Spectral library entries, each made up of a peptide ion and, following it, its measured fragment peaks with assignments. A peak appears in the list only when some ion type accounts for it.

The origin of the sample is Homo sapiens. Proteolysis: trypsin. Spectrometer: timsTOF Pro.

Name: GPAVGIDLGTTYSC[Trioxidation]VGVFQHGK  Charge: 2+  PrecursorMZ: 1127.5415
772.412 Th / 100 = y7
616.321 Th / 49 = y5
723.406 Th / 21 = b8
495.295 Th / 19 = b6
871.475 Th / 13 = y8
1022.474 Th / 11 = y9
610.319 Th / 9 = b7
341.193 Th / 9 = y3
1119.025 Th / 8 = prec-NH3^2
863.467 Th / 7 = b10-H2O
982.522 Th / 6 = b11
705.395 Th / 6 = b8-H2O
325.187 Th / 6 = b4
956.461 Th / 5 = y18-H2O^2
1014.981 Th / 5 = y19^2
469.254 Th / 5 = y4
Conf.: fairly high

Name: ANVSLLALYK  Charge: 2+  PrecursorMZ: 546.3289
807.497 Th / 100 = y7
906.566 Th / 47 = y8
607.382 Th / 45 = y5
720.464 Th / 44 = y6
385.244 Th / 26 = int SLLA
494.297 Th / 26 = y4
423.260 Th / 21 = y3
310.176 Th / 18 = y2
314.208 Th / 12 = int SLL
355.163 Th / 8 = b4-NH3
298.213 Th / 7 = int LLA
789.489 Th / 5 = y7-H2O
285.155 Th / 4 = b3
669.391 Th / 4 = b7
411.300 Th / 3 = int LLAL
1020.612 Th / 3 = y9
413.275 Th / 3 = int VSLL
461.279 Th / 3 = int LALY
354.175 Th / 2 = b4-H2O
Conf.: high

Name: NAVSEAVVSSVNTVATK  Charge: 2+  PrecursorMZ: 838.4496
906.489 Th / 100 = y9
1005.557 Th / 80 = y10
572.268 Th / 63 = b6
1104.626 Th / 46 = y11
1391.733 Th / 32 = y14
1175.659 Th / 32 = y12
285.157 Th / 29 = b3
671.338 Th / 28 = b7
819.466 Th / 26 = y8
554.255 Th / 21 = b6-H2O
288.119 Th / 16 = int SEA
319.200 Th / 15 = y3
483.223 Th / 15 = b5-H2O
654.320 Th / 15 = b7-NH3
1305.699 Th / 15 = y13 iso1
1304.686 Th / 14 = y13
732.426 Th / 13 = y7
555.245 Th / 13 = b6-NH3
633.353 Th / 12 = y6
387.186 Th / 11 = int AVSE
484.201 Th / 10 = b5-NH3
770.409 Th / 10 = b8
753.371 Th / 9 = b8-NH3
372.186 Th / 9 = b4
653.324 Th / 9 = b7-H2O
840.408 Th / 8 = b9-NH3
501.223 Th / 8 = b5
519.315 Th / 7 = y5
418.268 Th / 6 = y4
752.393 Th / 6 = b8-H2O
354.180 Th / 6 = b4-H2O
687.368 Th / 6 = y14-H2O^2
888.478 Th / 6 = y9-H2O
Conf.: high